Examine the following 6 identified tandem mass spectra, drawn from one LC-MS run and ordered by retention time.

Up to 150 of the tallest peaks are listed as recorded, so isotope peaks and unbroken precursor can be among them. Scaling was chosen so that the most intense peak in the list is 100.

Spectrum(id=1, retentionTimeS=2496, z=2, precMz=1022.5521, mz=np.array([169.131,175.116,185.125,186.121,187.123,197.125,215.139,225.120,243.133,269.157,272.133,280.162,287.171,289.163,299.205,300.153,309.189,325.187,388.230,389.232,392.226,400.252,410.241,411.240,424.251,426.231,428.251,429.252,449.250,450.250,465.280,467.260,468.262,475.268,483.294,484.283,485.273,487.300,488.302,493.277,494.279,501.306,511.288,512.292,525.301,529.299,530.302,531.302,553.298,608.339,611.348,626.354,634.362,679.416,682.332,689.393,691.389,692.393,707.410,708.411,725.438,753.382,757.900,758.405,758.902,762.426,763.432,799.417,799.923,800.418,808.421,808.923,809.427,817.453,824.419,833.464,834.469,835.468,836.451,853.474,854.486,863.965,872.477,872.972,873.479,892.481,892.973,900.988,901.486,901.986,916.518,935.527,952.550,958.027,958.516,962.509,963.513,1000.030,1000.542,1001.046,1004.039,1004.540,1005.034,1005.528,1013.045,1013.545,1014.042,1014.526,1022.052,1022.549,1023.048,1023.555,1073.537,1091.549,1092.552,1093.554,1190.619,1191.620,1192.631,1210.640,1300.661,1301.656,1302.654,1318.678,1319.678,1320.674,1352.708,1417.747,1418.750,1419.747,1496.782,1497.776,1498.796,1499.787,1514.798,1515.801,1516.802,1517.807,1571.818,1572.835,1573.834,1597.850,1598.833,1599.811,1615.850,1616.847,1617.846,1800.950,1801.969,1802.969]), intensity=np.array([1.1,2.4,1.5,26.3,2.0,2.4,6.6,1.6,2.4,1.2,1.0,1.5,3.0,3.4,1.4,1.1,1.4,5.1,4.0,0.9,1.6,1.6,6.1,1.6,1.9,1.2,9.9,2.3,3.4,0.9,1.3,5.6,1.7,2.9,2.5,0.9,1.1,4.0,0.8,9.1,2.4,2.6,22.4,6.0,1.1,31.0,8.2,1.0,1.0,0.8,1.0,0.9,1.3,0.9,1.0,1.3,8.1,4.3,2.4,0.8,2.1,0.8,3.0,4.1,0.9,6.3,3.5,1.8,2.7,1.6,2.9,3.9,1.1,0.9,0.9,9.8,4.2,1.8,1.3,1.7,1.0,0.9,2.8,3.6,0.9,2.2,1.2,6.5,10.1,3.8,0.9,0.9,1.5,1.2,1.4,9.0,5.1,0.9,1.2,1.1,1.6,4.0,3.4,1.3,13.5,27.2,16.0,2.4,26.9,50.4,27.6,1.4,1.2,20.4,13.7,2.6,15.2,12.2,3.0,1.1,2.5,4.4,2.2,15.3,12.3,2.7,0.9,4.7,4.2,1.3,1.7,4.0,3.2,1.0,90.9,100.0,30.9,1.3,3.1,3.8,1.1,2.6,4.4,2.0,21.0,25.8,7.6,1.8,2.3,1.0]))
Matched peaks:
175.116 → y1
215.139 → a2
225.120 → b2-H2O
243.133 → b2
272.133 → y2-NH3
287.171 → internal GKT
289.163 → y2
300.153 → b3
325.187 → internal PVQ
388.230 → y3
389.232 → y3 isotope
410.241 → b4-H2O
411.240 → b4-H2O isotope
428.251 → b4
429.252 → b4 isotope
487.300 → y4
488.302 → y4 isotope
501.306 → a5
511.288 → b5-H2O
512.292 → b5-H2O isotope
529.299 → b5
530.302 → b5 isotope
531.302 → b5 2nd isotope
553.298 → internal PVQVE
608.339 → b6-H2O
626.354 → b6
634.362 → y5
691.389 → y6
692.393 → y6 isotope
707.410 → b7-H2O
708.411 → b7-H2O isotope
757.900 → y14++
758.405 → y14++ isotope
758.902 → y14++ 2nd isotope
762.426 → y7
763.432 → y7 isotope
799.417 → y15-H2O++
799.923 → y15-NH3++
800.418 → y15-NH3++ isotope
808.421 → y15++
808.923 → y15++ isotope
809.427 → y15++ 2nd isotope
833.464 → y8
834.469 → y8 isotope
835.468 → y8 2nd isotope
836.451 → b8-NH3
853.474 → b8
863.965 → y16-NH3++
872.477 → y16++
872.972 → y16++ isotope
873.479 → y16++ 2nd isotope
892.481 → y17-NH3++
900.988 → y17++
901.486 → y17++ isotope
901.986 → y17++ 2nd isotope
935.527 → b9-NH3
952.550 → b9
962.509 → y9
963.513 → y9 isotope
1013.045 → p-H2O++
1013.545 → p-NH3++
1014.042 → p-NH3++ isotope
1022.052 → p++
1022.549 → p++ isotope
1023.048 → p++ 2nd isotope
1023.555 → p++ 3rd isotope
1073.537 → y10-H2O
1091.549 → y10
1092.552 → y10 isotope
1093.554 → y10 2nd isotope
1190.619 → y11
1191.620 → y11 isotope
1192.631 → y11 2nd isotope
1210.640 → b11
1300.661 → y12-H2O
1301.656 → y12-NH3
1302.654 → y12-NH3 isotope
1318.678 → y12
1319.678 → y12 isotope
1320.674 → y12 2nd isotope
1352.708 → b13
1417.747 → y13
1418.750 → y13 isotope
1419.747 → y13 2nd isotope
1496.782 → y14-H2O
1497.776 → y14-NH3
1514.798 → y14
1515.801 → y14 isotope
1516.802 → y14 2nd isotope
1517.807 → y14 3rd isotope
1597.850 → y15-H2O
1598.833 → y15-NH3
1615.850 → y15
1616.847 → y15 isotope
1617.846 → y15 2nd isotope
1800.950 → y17
Top candidate: EIGKTPVQVEEAAGFVVNR via the M+1 peak 99%
Modifications: none | Calculated mass: 2042.0797 Da | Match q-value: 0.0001 | Protein: 3-hydroxybutyryl-CoA dehydrogenase (ANACAC_00254, B0M9N2)

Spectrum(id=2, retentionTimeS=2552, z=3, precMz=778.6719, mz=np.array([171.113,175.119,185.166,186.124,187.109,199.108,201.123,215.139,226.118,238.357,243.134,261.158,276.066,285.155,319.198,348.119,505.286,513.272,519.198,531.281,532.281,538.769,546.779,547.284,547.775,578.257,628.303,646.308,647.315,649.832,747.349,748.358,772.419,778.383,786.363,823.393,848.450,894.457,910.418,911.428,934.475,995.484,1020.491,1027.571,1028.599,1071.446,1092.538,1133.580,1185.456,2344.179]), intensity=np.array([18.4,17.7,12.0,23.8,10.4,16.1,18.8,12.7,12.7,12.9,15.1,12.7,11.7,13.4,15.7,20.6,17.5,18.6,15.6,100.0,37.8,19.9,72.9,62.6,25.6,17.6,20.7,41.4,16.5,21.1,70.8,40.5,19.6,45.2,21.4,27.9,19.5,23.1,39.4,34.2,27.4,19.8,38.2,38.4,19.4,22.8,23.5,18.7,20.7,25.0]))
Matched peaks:
201.123 → y2-NH3
285.155 → b4
319.198 → y3
513.272 → y5-H2O
531.281 → y5
532.281 → y5 isotope
628.303 → y6-H2O
646.308 → y6
647.315 → y6 isotope
747.349 → y7
748.358 → y7 isotope
910.418 → y8
911.428 → y8 isotope
1185.456 → y10
Top candidate: GAVGAEDFASLEDC(+57.02)YTDPDTAK via the M+2 peak 90%
Modifications: carbamidomethylation on C14 | Calculated mass: 2330.9849 Da | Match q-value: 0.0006 | Protein: Ketose-bisphosphate aldolase (ANACAC_02672, B0MGG1)

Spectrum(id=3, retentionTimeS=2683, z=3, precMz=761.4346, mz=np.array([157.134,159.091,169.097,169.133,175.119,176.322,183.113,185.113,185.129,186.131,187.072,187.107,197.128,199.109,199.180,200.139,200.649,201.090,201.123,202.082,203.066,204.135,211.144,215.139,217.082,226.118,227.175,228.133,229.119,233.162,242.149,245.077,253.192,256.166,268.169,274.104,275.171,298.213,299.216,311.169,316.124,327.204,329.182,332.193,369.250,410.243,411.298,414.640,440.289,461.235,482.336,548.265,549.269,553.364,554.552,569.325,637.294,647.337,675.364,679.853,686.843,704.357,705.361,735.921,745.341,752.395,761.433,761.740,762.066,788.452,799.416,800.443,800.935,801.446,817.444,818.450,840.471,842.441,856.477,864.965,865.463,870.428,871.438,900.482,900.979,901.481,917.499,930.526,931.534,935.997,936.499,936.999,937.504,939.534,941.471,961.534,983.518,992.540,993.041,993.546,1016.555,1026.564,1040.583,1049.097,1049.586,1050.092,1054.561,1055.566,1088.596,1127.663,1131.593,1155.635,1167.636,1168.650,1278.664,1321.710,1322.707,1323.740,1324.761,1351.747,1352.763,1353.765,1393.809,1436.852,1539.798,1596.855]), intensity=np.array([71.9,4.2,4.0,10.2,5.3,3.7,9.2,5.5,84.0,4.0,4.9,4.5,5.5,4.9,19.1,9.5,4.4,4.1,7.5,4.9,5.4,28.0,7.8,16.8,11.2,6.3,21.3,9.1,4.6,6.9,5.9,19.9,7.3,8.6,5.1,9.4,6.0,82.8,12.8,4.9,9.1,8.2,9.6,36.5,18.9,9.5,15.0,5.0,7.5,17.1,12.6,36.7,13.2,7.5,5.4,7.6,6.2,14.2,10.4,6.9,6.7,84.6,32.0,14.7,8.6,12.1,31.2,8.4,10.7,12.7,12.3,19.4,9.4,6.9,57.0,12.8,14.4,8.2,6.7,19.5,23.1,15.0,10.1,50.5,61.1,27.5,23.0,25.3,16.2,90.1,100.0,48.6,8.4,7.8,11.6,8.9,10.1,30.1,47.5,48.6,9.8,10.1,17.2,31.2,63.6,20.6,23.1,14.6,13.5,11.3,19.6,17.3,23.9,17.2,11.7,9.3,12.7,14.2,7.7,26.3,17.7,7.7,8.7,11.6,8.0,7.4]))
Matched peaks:
157.134 → a2
169.133 → internal PV-CO
185.129 → b2
186.131 → b2 isotope
187.072 → internal EG
187.107 → y2-NH3
197.128 → internal PV
199.180 → internal IL-CO
204.135 → y2
217.082 → internal SE
227.175 → internal IL
256.166 → internal LAA
274.104 → internal SEG
275.171 → y3
298.213 → b3
299.216 → b3 isotope
332.193 → y4
369.250 → internal LLAA
411.298 → b4
461.235 → y5
482.336 → b5
548.265 → y6
549.269 → y6 isotope
553.364 → b6
569.325 → b11-H2O++
647.337 → y7
704.357 → y8
705.361 → y8 isotope
735.921 → y15++
800.443 → y16++
817.444 → y9
818.450 → y9 isotope
864.965 → y17++
865.463 → y17++ isotope
900.482 → y18++
900.979 → y18++ isotope
901.481 → y18++ 2nd isotope
930.526 → y10
931.534 → y10 isotope
935.997 → y19++
936.499 → y19++ isotope
936.999 → y19++ 2nd isotope
937.504 → y19++ 3rd isotope
992.540 → y20++
993.041 → y20++ isotope
993.546 → y20++ 2nd isotope
1040.583 → y21-NH3++
1049.097 → y21++
1155.635 → b11
1351.747 → b13
Top candidate: AILLAAEETRSPVILGVSEGAGK via the M+1 peak 99%
Modifications: none | Calculated mass: 2280.2689 Da | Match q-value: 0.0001 | Protein: Fructose-1,6-bisphosphate aldolase, class II (fba, B0MEJ1)

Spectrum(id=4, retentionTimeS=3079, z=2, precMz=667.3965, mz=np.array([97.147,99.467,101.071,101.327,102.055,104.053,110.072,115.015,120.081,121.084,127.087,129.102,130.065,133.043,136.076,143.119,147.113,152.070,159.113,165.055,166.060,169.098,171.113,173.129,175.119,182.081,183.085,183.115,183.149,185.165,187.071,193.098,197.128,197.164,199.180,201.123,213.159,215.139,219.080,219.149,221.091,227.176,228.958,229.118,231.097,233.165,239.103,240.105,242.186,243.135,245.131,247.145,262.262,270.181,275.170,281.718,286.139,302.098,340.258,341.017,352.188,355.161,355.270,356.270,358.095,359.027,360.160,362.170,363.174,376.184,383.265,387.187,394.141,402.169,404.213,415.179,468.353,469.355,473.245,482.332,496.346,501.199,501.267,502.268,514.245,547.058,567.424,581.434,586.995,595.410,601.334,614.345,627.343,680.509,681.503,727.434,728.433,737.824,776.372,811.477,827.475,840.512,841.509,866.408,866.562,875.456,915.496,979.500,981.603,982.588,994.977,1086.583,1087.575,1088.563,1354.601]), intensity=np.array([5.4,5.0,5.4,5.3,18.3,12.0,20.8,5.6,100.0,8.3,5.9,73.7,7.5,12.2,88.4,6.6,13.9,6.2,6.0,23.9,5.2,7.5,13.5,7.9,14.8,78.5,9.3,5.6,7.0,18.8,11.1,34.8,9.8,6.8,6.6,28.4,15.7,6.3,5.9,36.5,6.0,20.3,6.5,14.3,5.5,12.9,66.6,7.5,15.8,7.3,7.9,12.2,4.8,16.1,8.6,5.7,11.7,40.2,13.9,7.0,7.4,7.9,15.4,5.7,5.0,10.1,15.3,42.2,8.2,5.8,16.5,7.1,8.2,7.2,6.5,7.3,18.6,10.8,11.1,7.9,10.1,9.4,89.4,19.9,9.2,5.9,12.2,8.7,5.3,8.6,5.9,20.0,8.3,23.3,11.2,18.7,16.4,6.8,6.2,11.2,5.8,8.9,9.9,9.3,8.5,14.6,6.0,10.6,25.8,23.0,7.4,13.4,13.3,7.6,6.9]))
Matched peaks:
102.055 → E immonium
136.076 → Y immonium
182.081 → y1
183.085 → y1 isotope
221.091 → y2-H2O
239.103 → y2
240.105 → y2 isotope
242.186 → b2
270.181 → internal LVG
286.139 → internal VGE
302.098 → internal GED
340.258 → internal IIL
352.188 → y3
355.270 → b3
356.270 → b3 isotope
383.265 → internal ILVG
415.179 → internal GEDL
468.353 → b4
469.355 → b4 isotope
581.434 → b5
601.334 → y11-H2O++
680.509 → b6
866.562 → b8
981.603 → b9
Top candidate: IKIILVGEDLGY via the M+1 peak 99%
Modifications: none | Calculated mass: 1331.7701 Da | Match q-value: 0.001 | Protein: LUD domain-containing protein (ANACAC_01361, B0MCR9)

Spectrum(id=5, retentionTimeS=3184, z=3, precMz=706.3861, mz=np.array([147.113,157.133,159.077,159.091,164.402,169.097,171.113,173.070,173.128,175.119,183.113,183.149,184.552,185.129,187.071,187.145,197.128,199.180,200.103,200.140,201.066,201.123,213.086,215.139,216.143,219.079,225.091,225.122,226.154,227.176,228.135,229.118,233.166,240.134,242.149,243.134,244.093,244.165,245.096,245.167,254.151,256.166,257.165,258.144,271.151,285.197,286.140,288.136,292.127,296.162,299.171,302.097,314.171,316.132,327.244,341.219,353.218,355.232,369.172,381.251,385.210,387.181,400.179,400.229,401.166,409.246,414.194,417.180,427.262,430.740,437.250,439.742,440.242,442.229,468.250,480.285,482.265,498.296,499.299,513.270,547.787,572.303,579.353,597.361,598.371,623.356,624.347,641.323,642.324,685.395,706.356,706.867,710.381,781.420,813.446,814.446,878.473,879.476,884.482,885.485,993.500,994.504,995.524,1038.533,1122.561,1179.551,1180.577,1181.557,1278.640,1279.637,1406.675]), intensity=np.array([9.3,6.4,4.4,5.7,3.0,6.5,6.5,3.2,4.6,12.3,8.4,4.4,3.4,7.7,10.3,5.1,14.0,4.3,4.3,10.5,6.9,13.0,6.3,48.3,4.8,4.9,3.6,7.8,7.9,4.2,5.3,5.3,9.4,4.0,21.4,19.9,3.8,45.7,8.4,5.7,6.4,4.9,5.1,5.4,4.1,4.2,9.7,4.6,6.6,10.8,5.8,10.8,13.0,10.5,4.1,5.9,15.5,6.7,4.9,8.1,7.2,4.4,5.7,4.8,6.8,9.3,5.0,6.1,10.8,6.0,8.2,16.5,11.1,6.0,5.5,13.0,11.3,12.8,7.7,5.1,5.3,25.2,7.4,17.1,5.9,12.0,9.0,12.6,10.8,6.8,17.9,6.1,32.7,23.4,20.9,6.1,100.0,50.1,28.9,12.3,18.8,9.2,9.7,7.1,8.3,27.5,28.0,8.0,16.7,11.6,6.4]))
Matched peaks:
157.133 → internal IA-CO
159.077 → internal AS
169.097 → internal PA
171.113 → internal AV
175.119 → y1
185.129 → internal IA
187.071 → internal GE
200.140 → internal QV-CO
213.086 → internal DP
215.139 → a2
216.143 → a2 isotope
225.122 → b2-H2O
228.135 → internal QV
242.149 → internal IQ
243.134 → b2
256.166 → internal ALA
257.165 → y2-NH3
286.140 → internal VGE
296.162 → b3-H2O
302.097 → internal GED
314.171 → b3
341.219 → internal VIQ
355.232 → internal ALAV
401.166 → internal VGED
409.246 → b4-H2O
427.262 → b4
430.740 → y8-H2O++
437.250 → y3
439.742 → y8++
440.242 → y8++ isotope
442.229 → internal PASSV
480.285 → b5-H2O
498.296 → b5
499.299 → b5 isotope
579.353 → b6-H2O
597.361 → b6
623.356 → y5
710.381 → y6
781.420 → y7
878.473 → y8
879.476 → y8 isotope
993.500 → y9
994.504 → y9 isotope
1122.561 → y10
1179.551 → y11
1278.640 → y12
1279.637 → y12 isotope
1406.675 → y13
Top candidate: EIALAVIQVGEDPASSVYVR via the M+1 peak 99%
Modifications: none | Calculated mass: 2115.1212 Da | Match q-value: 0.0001 | Protein: Bifunctional protein FolD (folD, B0MJ49)

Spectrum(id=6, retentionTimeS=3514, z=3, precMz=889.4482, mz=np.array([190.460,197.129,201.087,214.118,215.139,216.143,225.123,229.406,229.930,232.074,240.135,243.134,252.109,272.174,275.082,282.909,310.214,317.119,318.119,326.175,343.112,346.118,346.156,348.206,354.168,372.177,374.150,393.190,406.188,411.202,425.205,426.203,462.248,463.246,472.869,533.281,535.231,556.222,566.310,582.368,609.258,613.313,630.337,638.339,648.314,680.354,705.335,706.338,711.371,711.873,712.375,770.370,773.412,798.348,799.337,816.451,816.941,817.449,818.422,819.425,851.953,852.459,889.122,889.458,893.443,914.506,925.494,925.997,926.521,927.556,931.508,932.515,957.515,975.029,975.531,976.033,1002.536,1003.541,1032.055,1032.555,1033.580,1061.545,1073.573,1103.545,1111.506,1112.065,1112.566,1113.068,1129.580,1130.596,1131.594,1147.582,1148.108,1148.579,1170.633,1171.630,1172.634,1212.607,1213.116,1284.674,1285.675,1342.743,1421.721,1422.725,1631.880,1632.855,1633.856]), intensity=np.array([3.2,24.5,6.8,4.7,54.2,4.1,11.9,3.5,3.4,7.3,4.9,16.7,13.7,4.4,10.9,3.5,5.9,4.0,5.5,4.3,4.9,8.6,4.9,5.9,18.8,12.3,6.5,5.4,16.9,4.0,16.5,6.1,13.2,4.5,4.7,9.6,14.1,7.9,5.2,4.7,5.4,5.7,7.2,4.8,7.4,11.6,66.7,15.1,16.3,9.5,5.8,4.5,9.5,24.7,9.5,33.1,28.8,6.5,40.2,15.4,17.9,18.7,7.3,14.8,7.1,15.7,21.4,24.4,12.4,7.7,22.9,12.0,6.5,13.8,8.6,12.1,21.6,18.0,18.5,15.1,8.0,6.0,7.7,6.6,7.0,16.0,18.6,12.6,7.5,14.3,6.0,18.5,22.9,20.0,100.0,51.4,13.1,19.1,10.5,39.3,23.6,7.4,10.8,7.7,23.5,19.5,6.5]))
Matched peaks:
201.087 → internal EA
214.118 → internal NV
215.139 → a2
216.143 → a2 isotope
225.123 → b2-H2O
232.074 → internal AC(+57.02)
240.135 → internal PAA
243.134 → b2
252.109 → internal HN
275.082 → internal C(+57.02)N
318.119 → y2-NH3
346.118 → internal AC(+57.02)N
348.206 → internal PLH
354.168 → b3-H2O
372.177 → b3
374.150 → internal C(+57.02)NV
406.188 → y3
425.205 → b4-H2O
462.248 → internal PLHN
535.231 → y4
630.337 → internal PLHNPA
648.314 → y5
705.335 → y6
706.338 → y6 isotope
711.371 → y13++
711.873 → y13++ isotope
712.375 → y13++ 2nd isotope
798.348 → b7-H2O
799.337 → b7-NH3
818.422 → y7
819.425 → y7 isotope
851.953 → y16++
852.459 → y16++ isotope
925.494 → y17++
925.997 → y17++ isotope
931.508 → y8
932.515 → y8 isotope
975.029 → y18++
975.531 → y18++ isotope
976.033 → y18++ 2nd isotope
1002.536 → y9
1003.541 → y9 isotope
1032.055 → y19++
1032.555 → y19++ isotope
1073.573 → y10
1103.545 → y20-NH3++
1112.065 → y20++
1112.566 → y20++ isotope
1113.068 → y20++ 2nd isotope
1147.582 → y21++
1170.633 → y11
1171.630 → y11 isotope
1172.634 → y11 2nd isotope
1284.674 → y12
1285.675 → y12 isotope
1421.721 → y13
1422.725 → y13 isotope
1631.880 → y15
Top candidate: EIEAC(+57.02)NVFAPLHNPAALIGIEAC(+57.02)R via the M+1 peak 99%
Modifications: carbamidomethylation on C5 and carbamidomethylation on C23 | Calculated mass: 2664.3152 Da | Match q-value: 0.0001 | Protein: Acetate kinase (ackA, B0M9X0)

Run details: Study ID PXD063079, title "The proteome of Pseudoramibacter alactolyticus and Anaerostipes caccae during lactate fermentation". Organisms in this study: Anaerostipes caccae and Pseudoramibacter alactolyticus. The sample: material: cells; time: mid-exponential phase. Digestion enzyme: trypsin. The fragmentation method was HCD, and the measurements were made on Q Exactive.